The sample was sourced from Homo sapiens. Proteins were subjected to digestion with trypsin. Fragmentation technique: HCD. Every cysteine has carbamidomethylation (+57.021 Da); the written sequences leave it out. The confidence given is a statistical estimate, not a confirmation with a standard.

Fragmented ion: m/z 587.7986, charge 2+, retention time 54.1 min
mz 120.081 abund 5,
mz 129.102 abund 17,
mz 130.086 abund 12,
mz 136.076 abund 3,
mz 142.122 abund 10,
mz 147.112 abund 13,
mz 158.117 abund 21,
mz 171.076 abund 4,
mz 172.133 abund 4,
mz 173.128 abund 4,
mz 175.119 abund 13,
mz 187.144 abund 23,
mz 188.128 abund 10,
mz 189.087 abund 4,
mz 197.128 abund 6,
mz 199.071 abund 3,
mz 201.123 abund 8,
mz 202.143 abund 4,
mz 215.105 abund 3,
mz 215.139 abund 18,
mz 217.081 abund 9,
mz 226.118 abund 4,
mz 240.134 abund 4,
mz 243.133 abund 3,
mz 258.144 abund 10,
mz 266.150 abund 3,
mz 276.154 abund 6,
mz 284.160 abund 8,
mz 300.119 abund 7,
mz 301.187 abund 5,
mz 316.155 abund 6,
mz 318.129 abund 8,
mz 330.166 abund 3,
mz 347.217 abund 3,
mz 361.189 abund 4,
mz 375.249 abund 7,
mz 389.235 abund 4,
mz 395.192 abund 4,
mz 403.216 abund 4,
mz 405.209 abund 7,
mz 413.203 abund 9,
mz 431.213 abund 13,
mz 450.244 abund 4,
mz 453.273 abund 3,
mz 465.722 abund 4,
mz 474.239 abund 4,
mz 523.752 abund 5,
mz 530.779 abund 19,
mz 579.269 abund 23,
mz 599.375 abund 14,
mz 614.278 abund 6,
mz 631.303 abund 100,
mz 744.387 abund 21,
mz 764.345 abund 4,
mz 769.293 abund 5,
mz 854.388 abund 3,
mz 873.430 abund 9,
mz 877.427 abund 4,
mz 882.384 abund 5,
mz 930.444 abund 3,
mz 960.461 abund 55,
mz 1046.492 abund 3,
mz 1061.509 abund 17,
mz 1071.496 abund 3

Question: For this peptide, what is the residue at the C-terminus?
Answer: That is arginine (R).

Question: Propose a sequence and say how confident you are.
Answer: ITSEIPQ(deam)TER 99%

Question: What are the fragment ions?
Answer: 631.303 -> y(5), 960.461 -> y(8), 187.144 -> a(2), 744.387 -> y(6), 215.139 -> b(2), 1061.509 -> y(9), 431.213 -> b(4), 175.119 -> y(1), 873.430 -> y(7), 413.203 -> b(4)-H2O, 217.081 -> internal-SE, 318.129 -> internal-TSE, 284.160 -> b(3)-H2O, 405.209 -> y(3), 300.119 -> internal-TSE-H2O, 316.155 -> y(5) 2+, 614.278 -> y(5)-NH3, 197.128 -> b(2)-H2O, 403.216 -> a(4), 171.076 -> internal-TS-H2O, 189.087 -> internal-TS, 330.166 -> internal-SEI, 243.133 -> internal-EI, 199.071 -> internal-SE-H2O